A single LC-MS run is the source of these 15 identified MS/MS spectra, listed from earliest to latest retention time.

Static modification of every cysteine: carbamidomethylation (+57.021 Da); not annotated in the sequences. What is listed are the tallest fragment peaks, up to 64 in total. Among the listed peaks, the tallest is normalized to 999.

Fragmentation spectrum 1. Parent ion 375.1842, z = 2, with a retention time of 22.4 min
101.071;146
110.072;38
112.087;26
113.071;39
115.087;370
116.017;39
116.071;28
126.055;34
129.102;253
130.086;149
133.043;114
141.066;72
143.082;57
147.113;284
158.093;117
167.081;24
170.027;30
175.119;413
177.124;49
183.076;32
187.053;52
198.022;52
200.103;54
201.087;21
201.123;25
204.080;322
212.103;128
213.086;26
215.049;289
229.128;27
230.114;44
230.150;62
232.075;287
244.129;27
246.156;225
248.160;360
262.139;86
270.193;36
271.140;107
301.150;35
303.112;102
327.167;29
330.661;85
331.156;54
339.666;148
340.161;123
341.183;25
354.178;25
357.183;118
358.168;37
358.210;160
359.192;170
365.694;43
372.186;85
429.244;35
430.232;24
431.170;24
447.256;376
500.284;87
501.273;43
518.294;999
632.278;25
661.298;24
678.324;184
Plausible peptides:
* ACAAQTK	95%
Precursor mass error: +0.1 ppm
Protein match: 26S proteasome regulatory subunit 6A (PSMC3, P17980)
Neutral mass: 748.354 Da
Fragment ions:
101.071;146 = immonium Q
110.072;38 = ?
112.087;26 = ?
113.071;39 = ?
115.087;370 = internal-AA-CO
116.017;39 = ?
116.071;28 = ?
126.055;34 = ?
129.102;253 = y1-H2O
130.086;149 = y1-NH3
133.043;114 = immonium C(cam)
141.066;72 = ?
143.082;57 = internal-AA
147.113;284 = y1
158.093;117 = ?
167.081;24 = ?
170.027;30 = ?
175.119;413 = ?
177.124;49 = ?
183.076;32 = ?
187.053;52 = ?
198.022;52 = ?
200.103;54 = internal-AQ
201.087;21 = ?
201.123;25 = ?
204.080;322 = a2
212.103;128 = internal-QT-H2O
213.086;26 = ?
215.049;289 = ?
229.128;27 = ?
230.114;44 = internal-QT
230.150;62 = y2-H2O
232.075;287 = b2
244.129;27 = ?
246.156;225 = ?
248.160;360 = y2
262.139;86 = ?
270.193;36 = ?
271.140;107 = internal-AAQ
301.150;35 = internal-AQT
303.112;102 = b3
327.167;29 = ?
330.661;85 = y6-H2O++
331.156;54 = y6-NH3++
339.666;148 = y6++
340.161;123 = ?
341.183;25 = ?
354.178;25 = ?
357.183;118 = ?
358.168;37 = ?
358.210;160 = y3-H2O
359.192;170 = y3-NH3
365.694;43 = ?
372.186;85 = internal-AAQT
429.244;35 = y4-H2O
430.232;24 = y4-NH3
431.170;24 = internal-CAAQ
447.256;376 = y4
500.284;87 = y5-H2O
501.273;43 = ?
518.294;999 = y5
632.278;25 = ?
661.298;24 = y6-NH3
678.324;184 = y6

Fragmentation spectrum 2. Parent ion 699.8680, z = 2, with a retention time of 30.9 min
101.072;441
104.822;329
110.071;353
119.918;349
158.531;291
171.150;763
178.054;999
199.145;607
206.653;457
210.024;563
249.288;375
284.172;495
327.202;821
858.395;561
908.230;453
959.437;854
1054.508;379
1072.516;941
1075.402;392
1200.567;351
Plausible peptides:
* VVQLTGETATDHK	90%
Precursor mass error: +4.6 ppm
Neutral mass: 1397.721 Da
Fragment ions:
101.072;441 = immonium Q
104.822;329 = ?
110.071;353 = immonium H
119.918;349 = ?
158.531;291 = ?
171.150;763 = a2
178.054;999 = ?
199.145;607 = b2
206.653;457 = ?
210.024;563 = ?
249.288;375 = ?
284.172;495 = y2
327.202;821 = b3
858.395;561 = y8
908.230;453 = ?
959.437;854 = y9
1054.508;379 = y10-H2O
1072.516;941 = y10
1075.402;392 = ?
1200.567;351 = y11

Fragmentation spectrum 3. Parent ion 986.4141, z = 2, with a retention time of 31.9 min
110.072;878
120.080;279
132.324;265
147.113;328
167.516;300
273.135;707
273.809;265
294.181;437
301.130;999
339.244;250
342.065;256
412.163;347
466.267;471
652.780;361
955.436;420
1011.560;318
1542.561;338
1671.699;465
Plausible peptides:
* HYETDNEQSSAEDTAFK	90%
Precursor mass error: +0.3 ppm
Neutral mass: 1970.814 Da
Fragment ions:
110.072;878 = immonium H
120.080;279 = immonium F
132.324;265 = ?
147.113;328 = y1
167.516;300 = ?
273.135;707 = a2
273.809;265 = ?
294.181;437 = y2
301.130;999 = b2
339.244;250 = ?
342.065;256 = ?
412.163;347 = b3-H2O
466.267;471 = y4
652.780;361 = ?
955.436;420 = y9
1011.560;318 = ?
1542.561;338 = ?
1671.699;465 = y15

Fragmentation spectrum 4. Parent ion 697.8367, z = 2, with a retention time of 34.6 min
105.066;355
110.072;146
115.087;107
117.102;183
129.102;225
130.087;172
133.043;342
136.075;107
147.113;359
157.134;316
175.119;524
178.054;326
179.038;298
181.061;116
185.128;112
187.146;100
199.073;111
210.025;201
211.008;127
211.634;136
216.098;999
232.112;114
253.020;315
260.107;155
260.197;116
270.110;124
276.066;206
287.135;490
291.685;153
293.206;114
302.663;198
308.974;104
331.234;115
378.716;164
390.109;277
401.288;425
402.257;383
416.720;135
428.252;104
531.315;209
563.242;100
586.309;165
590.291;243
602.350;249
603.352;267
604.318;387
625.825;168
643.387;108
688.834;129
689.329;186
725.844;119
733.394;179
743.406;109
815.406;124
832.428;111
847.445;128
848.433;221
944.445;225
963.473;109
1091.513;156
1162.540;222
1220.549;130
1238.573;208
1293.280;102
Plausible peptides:
* SQAFELDSDARR	99%
Precursor mass error: +0.2 ppm
Neutral mass: 1393.659 Da
Fragment ions:
105.066;355 = ?
110.072;146 = ?
115.087;107 = ?
117.102;183 = ?
129.102;225 = ?
130.087;172 = ?
133.043;342 = ?
136.075;107 = ?
147.113;359 = ?
157.134;316 = ?
175.119;524 = y1
178.054;326 = ?
179.038;298 = ?
181.061;116 = ?
185.128;112 = ?
187.146;100 = ?
199.073;111 = b2-NH3
210.025;201 = ?
211.008;127 = ?
211.634;136 = ?
216.098;999 = b2
232.112;114 = ?
253.020;315 = ?
260.107;155 = ?
260.197;116 = ?
270.110;124 = b3-NH3
276.066;206 = ?
287.135;490 = b3
291.685;153 = ?
293.206;114 = ?
302.663;198 = ?
308.974;104 = ?
331.234;115 = ?
378.716;164 = ?
390.109;277 = ?
401.288;425 = ?
402.257;383 = y3
416.720;135 = y7++
428.252;104 = ?
531.315;209 = ?
563.242;100 = b5
586.309;165 = y5-H2O
590.291;243 = y10++
602.350;249 = ?
603.352;267 = ?
604.318;387 = y5
625.825;168 = ?
643.387;108 = ?
688.834;129 = parent-H2O++
689.329;186 = parent-NH3++
725.844;119 = ?
733.394;179 = ?
743.406;109 = ?
815.406;124 = y7-NH3
832.428;111 = y7
847.445;128 = ?
848.433;221 = ?
944.445;225 = y8-NH3
963.473;109 = ?
1091.513;156 = y9-NH3
1162.540;222 = y10-NH3
1220.549;130 = b11
1238.573;208 = ?
1293.280;102 = ?

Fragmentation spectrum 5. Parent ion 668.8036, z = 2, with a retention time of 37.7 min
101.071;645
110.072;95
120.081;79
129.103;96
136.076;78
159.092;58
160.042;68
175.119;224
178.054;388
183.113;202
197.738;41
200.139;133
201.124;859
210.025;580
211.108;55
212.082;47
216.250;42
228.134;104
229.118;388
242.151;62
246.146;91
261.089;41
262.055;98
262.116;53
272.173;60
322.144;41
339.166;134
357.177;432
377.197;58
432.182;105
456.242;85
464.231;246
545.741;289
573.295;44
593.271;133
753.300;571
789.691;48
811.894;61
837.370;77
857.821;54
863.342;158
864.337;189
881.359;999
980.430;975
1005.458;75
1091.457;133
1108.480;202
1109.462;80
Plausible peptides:
* DLQVQCESMAR	99%
Precursor mass error: +1.1 ppm
Neutral mass: 1335.593 Da
Fragment ions:
101.071;645 = immonium Q
110.072;95 = ?
120.081;79 = ?
129.103;96 = ?
136.076;78 = ?
159.092;58 = ?
160.042;68 = ?
175.119;224 = y1
178.054;388 = ?
183.113;202 = ?
197.738;41 = ?
200.139;133 = internal-QV-CO
201.124;859 = a2
210.025;580 = ?
211.108;55 = b2-H2O
212.082;47 = ?
216.250;42 = ?
228.134;104 = internal-QV
229.118;388 = b2
242.151;62 = internal-LQ
246.146;91 = ?
261.089;41 = ?
262.055;98 = ?
262.116;53 = ?
272.173;60 = ?
322.144;41 = ?
339.166;134 = b3-H2O
357.177;432 = b3
377.197;58 = y3
432.182;105 = y7-H2O++
456.242;85 = b4
464.231;246 = y4
545.741;289 = y9-H2O++
573.295;44 = ?
593.271;133 = y5
753.300;571 = y6
789.691;48 = ?
811.894;61 = ?
837.370;77 = ?
857.821;54 = ?
863.342;158 = y7-H2O
864.337;189 = y7-NH3
881.359;999 = y7
980.430;975 = y8
1005.458;75 = ?
1091.457;133 = b9
1108.480;202 = y9
1109.462;80 = ?

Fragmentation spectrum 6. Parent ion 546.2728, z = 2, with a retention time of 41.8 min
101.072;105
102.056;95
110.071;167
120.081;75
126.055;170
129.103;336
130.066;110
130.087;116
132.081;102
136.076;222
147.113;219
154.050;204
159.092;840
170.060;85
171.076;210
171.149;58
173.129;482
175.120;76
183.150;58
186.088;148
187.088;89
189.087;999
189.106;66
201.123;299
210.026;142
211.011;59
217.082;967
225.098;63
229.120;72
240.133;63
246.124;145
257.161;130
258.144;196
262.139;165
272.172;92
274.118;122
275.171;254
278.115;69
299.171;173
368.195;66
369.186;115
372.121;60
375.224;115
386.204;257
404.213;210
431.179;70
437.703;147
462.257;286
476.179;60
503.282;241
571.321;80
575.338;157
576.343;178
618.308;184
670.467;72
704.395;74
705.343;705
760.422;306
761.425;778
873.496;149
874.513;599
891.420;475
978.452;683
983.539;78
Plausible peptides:
* ISWSDVEQK	99%
Precursor mass error: +1.4 ppm
Neutral mass: 1090.531 Da
Fragment ions:
101.072;105 = immonium Q
102.056;95 = immonium E
110.071;167 = ?
120.081;75 = ?
126.055;170 = ?
129.103;336 = y1-H2O
130.066;110 = ?
130.087;116 = y1-NH3
132.081;102 = ?
136.076;222 = ?
147.113;219 = y1
154.050;204 = ?
159.092;840 = immonium W
170.060;85 = ?
171.076;210 = ?
171.149;58 = ?
173.129;482 = a2
175.120;76 = ?
183.150;58 = ?
186.088;148 = ?
187.088;89 = ?
189.087;999 = ?
189.106;66 = ?
201.123;299 = b2
210.026;142 = ?
211.011;59 = ?
217.082;967 = ?
225.098;63 = ?
229.120;72 = ?
240.133;63 = ?
246.124;145 = ?
257.161;130 = y2-H2O
258.144;196 = y2-NH3
262.139;165 = ?
272.172;92 = ?
274.118;122 = ?
275.171;254 = y2
278.115;69 = ?
299.171;173 = ?
368.195;66 = ?
369.186;115 = ?
372.121;60 = ?
375.224;115 = ?
386.204;257 = y3-H2O
404.213;210 = y3
431.179;70 = internal-SDVE
437.703;147 = y7-NH3++
462.257;286 = ?
476.179;60 = internal-SWSD
503.282;241 = y4
571.321;80 = ?
575.338;157 = ?
576.343;178 = ?
618.308;184 = y5
670.467;72 = ?
704.395;74 = ?
705.343;705 = y6
760.422;306 = ?
761.425;778 = ?
873.496;149 = ?
874.513;599 = ?
891.420;475 = y7
978.452;683 = y8
983.539;78 = ?
Likely co-fragmented peptide: SELGQISLDK (2+, m/z 545.29): b2 217.082, y2 262.139, y3 375.224, y4 462.257, y5 575.338, y7 760.422

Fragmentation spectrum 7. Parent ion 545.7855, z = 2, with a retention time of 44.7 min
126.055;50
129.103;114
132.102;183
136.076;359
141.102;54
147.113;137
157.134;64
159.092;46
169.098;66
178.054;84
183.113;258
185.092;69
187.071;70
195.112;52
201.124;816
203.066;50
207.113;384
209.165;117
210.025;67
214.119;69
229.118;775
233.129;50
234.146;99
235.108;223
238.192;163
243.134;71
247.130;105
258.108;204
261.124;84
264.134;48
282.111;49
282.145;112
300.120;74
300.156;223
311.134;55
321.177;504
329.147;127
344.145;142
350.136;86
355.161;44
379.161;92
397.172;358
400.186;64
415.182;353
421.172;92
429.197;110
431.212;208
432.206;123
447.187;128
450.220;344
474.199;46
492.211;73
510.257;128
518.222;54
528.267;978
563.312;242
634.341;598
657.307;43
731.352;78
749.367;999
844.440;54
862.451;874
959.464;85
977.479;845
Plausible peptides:
* IDIDALESSK	99%
Precursor mass error: +1.0 ppm
Neutral mass: 1089.556 Da
Fragment ions:
126.055;50 = ?
129.103;114 = y1-H2O
132.102;183 = ?
136.076;359 = ?
141.102;54 = ?
147.113;137 = y1
157.134;64 = ?
159.092;46 = ?
169.098;66 = ?
178.054;84 = ?
183.113;258 = ?
185.092;69 = ?
187.071;70 = internal-DA
195.112;52 = ?
201.124;816 = a2
203.066;50 = ?
207.113;384 = ?
209.165;117 = ?
210.025;67 = ?
214.119;69 = ?
229.118;775 = b2
233.129;50 = ?
234.146;99 = y2
235.108;223 = ?
238.192;163 = ?
243.134;71 = internal-LE
247.130;105 = ?
258.108;204 = ?
261.124;84 = ?
264.134;48 = ?
282.111;49 = ?
282.145;112 = ?
300.120;74 = ?
300.156;223 = internal-IDA
311.134;55 = ?
321.177;504 = y3
329.147;127 = ?
344.145;142 = internal-DID
350.136;86 = ?
355.161;44 = ?
379.161;92 = ?
397.172;358 = ?
400.186;64 = ?
415.182;353 = internal-DIDA
421.172;92 = ?
429.197;110 = internal-DALE
431.212;208 = ?
432.206;123 = y4-H2O
447.187;128 = ?
450.220;344 = y4
474.199;46 = ?
492.211;73 = ?
510.257;128 = b5-H2O
518.222;54 = ?
528.267;978 = b5
563.312;242 = ?
634.341;598 = y6
657.307;43 = ?
731.352;78 = y7-H2O
749.367;999 = y7
844.440;54 = y8-H2O
862.451;874 = y8
959.464;85 = y9-H2O
977.479;845 = y9

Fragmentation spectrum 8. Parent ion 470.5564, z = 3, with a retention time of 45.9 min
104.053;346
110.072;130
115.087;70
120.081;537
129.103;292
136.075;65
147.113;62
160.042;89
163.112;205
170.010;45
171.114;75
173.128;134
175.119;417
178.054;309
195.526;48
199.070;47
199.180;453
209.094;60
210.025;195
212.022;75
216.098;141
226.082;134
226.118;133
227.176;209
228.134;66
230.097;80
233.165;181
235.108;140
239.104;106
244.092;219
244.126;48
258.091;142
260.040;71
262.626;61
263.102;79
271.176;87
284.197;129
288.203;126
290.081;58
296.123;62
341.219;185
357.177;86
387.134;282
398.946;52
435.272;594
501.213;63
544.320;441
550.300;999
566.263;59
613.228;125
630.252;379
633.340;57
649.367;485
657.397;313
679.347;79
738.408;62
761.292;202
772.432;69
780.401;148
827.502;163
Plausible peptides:
* DKPCEMVDFIR	99%
Precursor mass error: -0.4 ppm
Neutral mass: 1408.647 Da
Fragment ions:
104.053;346 = immonium M
110.072;130 = ?
115.087;70 = ?
120.081;537 = immonium F
129.103;292 = ?
136.075;65 = ?
147.113;62 = ?
160.042;89 = ?
163.112;205 = ?
170.010;45 = ?
171.114;75 = ?
173.128;134 = ?
175.119;417 = y1
178.054;309 = ?
195.526;48 = ?
199.070;47 = ?
199.180;453 = ?
209.094;60 = ?
210.025;195 = ?
212.022;75 = ?
216.098;141 = ?
226.082;134 = ?
226.118;133 = b2-H2O
227.176;209 = ?
228.134;66 = ?
230.097;80 = internal-PC-CO
233.165;181 = ?
235.108;140 = internal-DF-CO
239.104;106 = ?
244.092;219 = ?
244.126;48 = b2
258.091;142 = internal-PC
260.040;71 = ?
262.626;61 = ?
263.102;79 = internal-DF
271.176;87 = y2-NH3
284.197;129 = ?
288.203;126 = y2
290.081;58 = internal-CE
296.123;62 = ?
341.219;185 = ?
357.177;86 = ?
387.134;282 = internal-PCE
398.946;52 = ?
435.272;594 = y3
501.213;63 = b4
544.320;441 = ?
550.300;999 = y4
566.263;59 = ?
613.228;125 = b5-NH3
630.252;379 = b5
633.340;57 = ?
649.367;485 = y5
657.397;313 = ?
679.347;79 = ?
738.408;62 = ?
761.292;202 = b6
772.432;69 = ?
780.401;148 = y6
827.502;163 = ?

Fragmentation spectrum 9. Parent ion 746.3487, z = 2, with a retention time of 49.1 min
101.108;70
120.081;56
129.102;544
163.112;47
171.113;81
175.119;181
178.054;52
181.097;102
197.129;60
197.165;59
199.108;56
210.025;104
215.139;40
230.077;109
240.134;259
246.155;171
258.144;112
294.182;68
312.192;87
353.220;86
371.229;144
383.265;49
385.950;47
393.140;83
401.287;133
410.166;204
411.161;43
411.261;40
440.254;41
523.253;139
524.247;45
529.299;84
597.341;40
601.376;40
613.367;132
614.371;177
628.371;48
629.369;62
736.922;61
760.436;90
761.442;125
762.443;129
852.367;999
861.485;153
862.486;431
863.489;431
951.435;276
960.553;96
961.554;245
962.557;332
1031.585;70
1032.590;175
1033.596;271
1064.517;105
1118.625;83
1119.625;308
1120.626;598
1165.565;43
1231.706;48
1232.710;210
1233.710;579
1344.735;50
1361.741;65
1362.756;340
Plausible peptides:
* DNPTLVPSCFDAR	99%
Precursor mass error: +0.3 ppm
Neutral mass: 1490.683 Da
Fragment ions:
101.108;70 = ?
120.081;56 = immonium F
129.102;544 = ?
163.112;47 = ?
171.113;81 = ?
175.119;181 = y1
178.054;52 = ?
181.097;102 = ?
197.129;60 = ?
197.165;59 = ?
199.108;56 = ?
210.025;104 = ?
215.139;40 = ?
230.077;109 = b2
240.134;259 = ?
246.155;171 = y2
258.144;112 = ?
294.182;68 = internal-PTL-H2O
312.192;87 = internal-PTL
353.220;86 = ?
371.229;144 = ?
383.265;49 = ?
385.950;47 = ?
393.140;83 = ?
401.287;133 = ?
410.166;204 = b4-H2O
411.161;43 = ?
411.261;40 = internal-PTLV
440.254;41 = ?
523.253;139 = b5-H2O
524.247;45 = y9-NH3++
529.299;84 = ?
597.341;40 = ?
601.376;40 = ?
613.367;132 = ?
614.371;177 = ?
628.371;48 = ?
629.369;62 = ?
736.922;61 = ?
760.436;90 = ?
761.442;125 = ?
762.443;129 = ?
852.367;999 = y7
861.485;153 = ?
862.486;431 = ?
863.489;431 = ?
951.435;276 = y8
960.553;96 = ?
961.554;245 = ?
962.557;332 = ?
1031.585;70 = ?
1032.590;175 = ?
1033.596;271 = ?
1064.517;105 = y9
1118.625;83 = ?
1119.625;308 = ?
1120.626;598 = ?
1165.565;43 = y10
1231.706;48 = ?
1232.710;210 = ?
1233.710;579 = ?
1344.735;50 = ?
1361.741;65 = ?
1362.756;340 = ?
Likely co-fragmented peptide: KELSAVTFPDIIR (2+, m/z 744.92): b2 258.144, b3 371.229, y3 401.287, b5 529.299, y5 613.367, b6 628.371, y6 760.436, y7 861.485, y8 960.553, y9 1031.585, y10 1118.625, y11 1231.706

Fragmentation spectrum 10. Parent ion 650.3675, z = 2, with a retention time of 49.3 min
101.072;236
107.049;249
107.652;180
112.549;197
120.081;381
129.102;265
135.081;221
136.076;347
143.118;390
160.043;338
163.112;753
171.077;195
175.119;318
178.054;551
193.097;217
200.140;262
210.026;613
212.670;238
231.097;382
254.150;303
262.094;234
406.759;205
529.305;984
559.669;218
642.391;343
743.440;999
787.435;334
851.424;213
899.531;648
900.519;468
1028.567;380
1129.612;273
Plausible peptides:
* GITEGVTLPSIGR	99%
Precursor mass error: +0.8 ppm
Neutral mass: 1298.720 Da
Fragment ions:
101.072;236 = ?
107.049;249 = ?
107.652;180 = ?
112.549;197 = ?
120.081;381 = ?
129.102;265 = ?
135.081;221 = ?
136.076;347 = ?
143.118;390 = a2
160.043;338 = ?
163.112;753 = ?
171.077;195 = ?
175.119;318 = y1
178.054;551 = ?
193.097;217 = ?
200.140;262 = ?
210.026;613 = ?
212.670;238 = ?
231.097;382 = ?
254.150;303 = b3-H2O
262.094;234 = ?
406.759;205 = ?
529.305;984 = y5
559.669;218 = ?
642.391;343 = y6
743.440;999 = y7
787.435;334 = ?
851.424;213 = ?
899.531;648 = y9
900.519;468 = ?
1028.567;380 = y10
1129.612;273 = y11

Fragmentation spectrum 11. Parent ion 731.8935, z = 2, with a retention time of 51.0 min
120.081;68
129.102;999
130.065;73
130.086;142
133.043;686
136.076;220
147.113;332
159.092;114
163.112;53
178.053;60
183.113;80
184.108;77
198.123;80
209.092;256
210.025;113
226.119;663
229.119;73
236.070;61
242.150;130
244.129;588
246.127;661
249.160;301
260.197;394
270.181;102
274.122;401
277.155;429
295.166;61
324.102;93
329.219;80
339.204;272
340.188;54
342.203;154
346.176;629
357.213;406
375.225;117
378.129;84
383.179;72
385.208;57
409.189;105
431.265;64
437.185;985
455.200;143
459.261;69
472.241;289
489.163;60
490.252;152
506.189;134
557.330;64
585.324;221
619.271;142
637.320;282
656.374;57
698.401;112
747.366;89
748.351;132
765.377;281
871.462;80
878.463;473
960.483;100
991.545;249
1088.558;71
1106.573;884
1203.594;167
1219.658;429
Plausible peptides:
* DKIDIIQFDDIK	99%
Precursor mass error: +0.6 ppm
Neutral mass: 1461.772 Da
Fragment ions:
120.081;68 = immonium F
129.102;999 = y1-H2O
130.065;73 = ?
130.086;142 = y1-NH3
133.043;686 = ?
136.076;220 = ?
147.113;332 = y1
159.092;114 = ?
163.112;53 = ?
178.053;60 = ?
183.113;80 = ?
184.108;77 = ?
198.123;80 = ?
209.092;256 = ?
210.025;113 = ?
226.119;663 = b2-H2O
229.119;73 = internal-ID
236.070;61 = ?
242.150;130 = internal-IQ
244.129;588 = b2
246.127;661 = ?
249.160;301 = ?
260.197;394 = y2
270.181;102 = ?
274.122;401 = ?
277.155;429 = ?
295.166;61 = ?
324.102;93 = ?
329.219;80 = a3
339.204;272 = b3-H2O
340.188;54 = b3-NH3
342.203;154 = internal-IDI
346.176;629 = ?
357.213;406 = b3
375.225;117 = y3
378.129;84 = internal-FDD
383.179;72 = ?
385.208;57 = ?
409.189;105 = ?
431.265;64 = ?
437.185;985 = ?
455.200;143 = ?
459.261;69 = ?
472.241;289 = b4
489.163;60 = ?
490.252;152 = y4
506.189;134 = internal-QFDD
557.330;64 = a5
585.324;221 = b5
619.271;142 = ?
637.320;282 = y5
656.374;57 = ?
698.401;112 = b6
747.366;89 = y6-H2O
748.351;132 = y6-NH3
765.377;281 = y6
871.462;80 = ?
878.463;473 = y7
960.483;100 = ?
991.545;249 = y8
1088.558;71 = b9
1106.573;884 = y9
1203.594;167 = b10
1219.658;429 = y10

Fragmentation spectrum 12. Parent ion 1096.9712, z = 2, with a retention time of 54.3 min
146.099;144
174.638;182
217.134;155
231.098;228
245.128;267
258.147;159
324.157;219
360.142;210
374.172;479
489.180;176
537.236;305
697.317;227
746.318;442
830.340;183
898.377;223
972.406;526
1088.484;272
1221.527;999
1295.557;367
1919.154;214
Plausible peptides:
* TEEEKEPEPPEPFEYLDD	90%
Precursor mass error: -1.9 ppm
Neutral mass: 2191.928 Da
Fragment ions:
146.099;144 = ?
174.638;182 = ?
217.134;155 = internal-PF-CO
231.098;228 = b2
245.128;267 = internal-PF
258.147;159 = ?
324.157;219 = ?
360.142;210 = b3
374.172;479 = internal-EPF
489.180;176 = b4
537.236;305 = internal-PFEY
697.317;227 = internal-PPEPFE
746.318;442 = b6
830.340;183 = ?
898.377;223 = y7
972.406;526 = b8
1088.484;272 = ?
1221.527;999 = y10
1295.557;367 = b11
1919.154;214 = ?

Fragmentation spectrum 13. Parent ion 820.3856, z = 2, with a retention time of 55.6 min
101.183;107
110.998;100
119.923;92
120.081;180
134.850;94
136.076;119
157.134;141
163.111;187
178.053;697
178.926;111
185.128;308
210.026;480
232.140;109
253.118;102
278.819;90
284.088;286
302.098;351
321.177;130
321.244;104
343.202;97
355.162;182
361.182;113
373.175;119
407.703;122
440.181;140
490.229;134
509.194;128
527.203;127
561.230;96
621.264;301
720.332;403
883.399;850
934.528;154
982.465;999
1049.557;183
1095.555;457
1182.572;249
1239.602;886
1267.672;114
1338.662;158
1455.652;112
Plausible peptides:
* EGDVGSIVYVMEEGR	99%
Precursor mass error: +0.4 ppm
Neutral mass: 1638.757 Da
Fragment ions:
101.183;107 = ?
110.998;100 = ?
119.923;92 = ?
120.081;180 = ?
134.850;94 = ?
136.076;119 = immonium Y
157.134;141 = ?
163.111;187 = ?
178.053;697 = ?
178.926;111 = ?
185.128;308 = ?
210.026;480 = ?
232.140;109 = y2
253.118;102 = ?
278.819;90 = ?
284.088;286 = b3-H2O
302.098;351 = b3
321.177;130 = ?
321.244;104 = ?
343.202;97 = ?
355.162;182 = ?
361.182;113 = y3
373.175;119 = ?
407.703;122 = ?
440.181;140 = b5-H2O
490.229;134 = y4
509.194;128 = ?
527.203;127 = b6-H2O
561.230;96 = ?
621.264;301 = y5
720.332;403 = y6
883.399;850 = y7
934.528;154 = ?
982.465;999 = y8
1049.557;183 = ?
1095.555;457 = y9
1182.572;249 = y10
1239.602;886 = y11
1267.672;114 = ?
1338.662;158 = y12
1455.652;112 = ?

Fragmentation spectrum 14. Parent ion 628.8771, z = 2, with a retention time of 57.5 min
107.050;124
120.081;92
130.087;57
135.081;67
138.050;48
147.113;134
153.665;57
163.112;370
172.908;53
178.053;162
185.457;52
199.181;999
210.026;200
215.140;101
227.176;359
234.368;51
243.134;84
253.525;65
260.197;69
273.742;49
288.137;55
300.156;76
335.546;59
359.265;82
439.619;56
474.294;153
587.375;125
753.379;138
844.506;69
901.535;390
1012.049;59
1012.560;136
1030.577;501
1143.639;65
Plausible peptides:
* LLEGGSLLDVIK	99%
Precursor mass error: +0.7 ppm
Neutral mass: 1255.740 Da
Fragment ions:
107.050;124 = ?
120.081;92 = ?
130.087;57 = y1-NH3
135.081;67 = ?
138.050;48 = ?
147.113;134 = y1
153.665;57 = ?
163.112;370 = ?
172.908;53 = ?
178.053;162 = ?
185.457;52 = ?
199.181;999 = a2
210.026;200 = ?
215.140;101 = internal-LE-CO
227.176;359 = b2
234.368;51 = ?
243.134;84 = internal-LE
253.525;65 = ?
260.197;69 = y2
273.742;49 = ?
288.137;55 = ?
300.156;76 = internal-LEG
335.546;59 = ?
359.265;82 = y3
439.619;56 = ?
474.294;153 = y4
587.375;125 = y5
753.379;138 = ?
844.506;69 = y8
901.535;390 = y9
1012.049;59 = ?
1012.560;136 = y10-H2O
1030.577;501 = y10
1143.639;65 = ?

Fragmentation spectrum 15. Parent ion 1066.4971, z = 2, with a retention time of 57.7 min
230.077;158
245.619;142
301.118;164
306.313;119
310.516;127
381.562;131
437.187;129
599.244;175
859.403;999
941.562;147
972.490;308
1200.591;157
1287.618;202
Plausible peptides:
* DNASQTDLSDILPEDLEEK	90%
Precursor mass error: -0.4 ppm
Neutral mass: 2130.980 Da
Fragment ions:
230.077;158 = b2
245.619;142 = ?
301.118;164 = b3
306.313;119 = ?
310.516;127 = ?
381.562;131 = ?
437.187;129 = ?
599.244;175 = b6-H2O
859.403;999 = y7
941.562;147 = ?
972.490;308 = y8
1200.591;157 = y10
1287.618;202 = y11

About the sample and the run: The proteins underwent trypsin digestion. The instrument in this experiment was Q Exactive; ions were fragmented by HCD.